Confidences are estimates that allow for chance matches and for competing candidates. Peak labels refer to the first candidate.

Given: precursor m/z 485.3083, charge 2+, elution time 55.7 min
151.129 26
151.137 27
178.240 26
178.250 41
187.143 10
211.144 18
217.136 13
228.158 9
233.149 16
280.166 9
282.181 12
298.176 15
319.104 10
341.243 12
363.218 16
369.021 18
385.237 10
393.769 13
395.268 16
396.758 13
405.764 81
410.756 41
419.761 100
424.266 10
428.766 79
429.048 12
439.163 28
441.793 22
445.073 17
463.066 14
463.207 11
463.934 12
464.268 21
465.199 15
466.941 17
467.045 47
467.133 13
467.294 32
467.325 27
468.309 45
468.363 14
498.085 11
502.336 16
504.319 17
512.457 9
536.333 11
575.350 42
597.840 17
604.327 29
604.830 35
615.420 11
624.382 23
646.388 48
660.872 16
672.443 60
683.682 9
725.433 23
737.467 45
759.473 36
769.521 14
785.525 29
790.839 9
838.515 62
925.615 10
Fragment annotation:
y(4) 502.34
y(5) +L 615.42
y(6) +G 672.44
y(7) +L 785.53
y(8)++ +P 441.79
b(3) +SPL 298.18
b(6) +GLR 624.38
b(7) +T 725.43
b(7)++ 363.22
b(8) +I 838.52
b(8)++ 419.76
b(3)-H2O 280.17
b(8)-H2O++ 410.76
Likeliest peptide: SPLGLRTII
Assignment confidence: very strong, 99%
Modifications: none
Formula: C44H80N12O12
Calculated monoisotopic mass: 968.6019 Da
Mass error: +0.2 ppm
Matched intensity: 27%
Bond coverage: 8 of 8
Source protein: U3 small nucleolar RNA-associated protein 25 homolog (UTP25, Q68CQ4)
Residues: 451-459
Taxon: Homo sapiens

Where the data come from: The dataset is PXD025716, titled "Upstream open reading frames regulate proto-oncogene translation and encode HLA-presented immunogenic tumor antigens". Derived from Homo sapiens. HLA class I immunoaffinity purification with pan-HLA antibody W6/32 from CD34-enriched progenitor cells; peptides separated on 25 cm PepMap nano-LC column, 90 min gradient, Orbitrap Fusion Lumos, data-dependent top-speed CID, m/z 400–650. Experimental condition: material: CD34-enriched hematopoietic progenitor cells from mobilized blood; clinical group: benign (no hematological malignancy); extract: HLA class I peptides (W6/32 immunoaffinity); method: nano-LC-MS/MS, Orbitrap Fusion Lumos, CID, positive. No enzymatic digestion preceded the measurement of these peptides. The fragmentation method was CID.